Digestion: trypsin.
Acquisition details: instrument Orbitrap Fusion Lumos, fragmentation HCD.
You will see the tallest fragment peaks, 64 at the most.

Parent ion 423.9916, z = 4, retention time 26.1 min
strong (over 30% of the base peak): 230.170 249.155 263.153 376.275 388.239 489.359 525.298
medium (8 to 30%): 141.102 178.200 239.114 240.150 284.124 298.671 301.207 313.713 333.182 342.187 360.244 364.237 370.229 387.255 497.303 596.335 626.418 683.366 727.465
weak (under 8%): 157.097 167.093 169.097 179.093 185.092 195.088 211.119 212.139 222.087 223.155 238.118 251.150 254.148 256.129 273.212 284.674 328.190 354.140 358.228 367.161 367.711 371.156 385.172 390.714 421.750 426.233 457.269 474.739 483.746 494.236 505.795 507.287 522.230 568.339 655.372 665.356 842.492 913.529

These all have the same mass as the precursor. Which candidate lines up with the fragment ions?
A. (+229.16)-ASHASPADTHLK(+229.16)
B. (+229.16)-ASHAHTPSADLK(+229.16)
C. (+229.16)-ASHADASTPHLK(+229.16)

Choice A, (+229.16)-ASHASPADTHLK(+229.16). For the b and y ions, the match counts are 22 for A, 8 for B and 10 for C.

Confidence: 99%
What each peak is: 141.102 int. PA-CO, 157.097 int. SP-CO, 169.097 int. PA, 185.092 int. SP, 211.119 int. TH-CO, 223.155 int. HL-CO, 230.170 whole tag, 238.118 int. ASP-H2O, 239.114 int. TH, 251.150 int. HL, 254.148 b3-H2O^2+, 256.129 int. ASP, 263.153 b3^2+, 273.212 a1, 284.124 int. PAD, 298.671 b4^2+, 301.207 b1, 313.713 y3^2+, 333.182 b5-H2O^2+, 342.187 b5^2+, 354.140 int. DTH, 360.244 a2, 364.237 y4^2+, 370.229 b2-H2O, 371.156 int. SPAD, 376.275 y1, 385.172 int. PADT, 388.239 b2, 390.714 b6^2+, 421.750 y5^2+, 426.233 b7^2+, 457.269 y6^2+, 474.739 b8-H2O^2+, 483.746 b8^2+, 489.359 y2, 497.303 a3, 505.795 y7^2+, 507.287 b3-H2O, 522.230 int. PADTH, 525.298 b3, 568.339 a4, 596.335 b4, 626.418 y3, 655.372 a5, 665.356 b5-H2O, 683.366 b5, 727.465 y4, 842.492 y5, 913.529 y6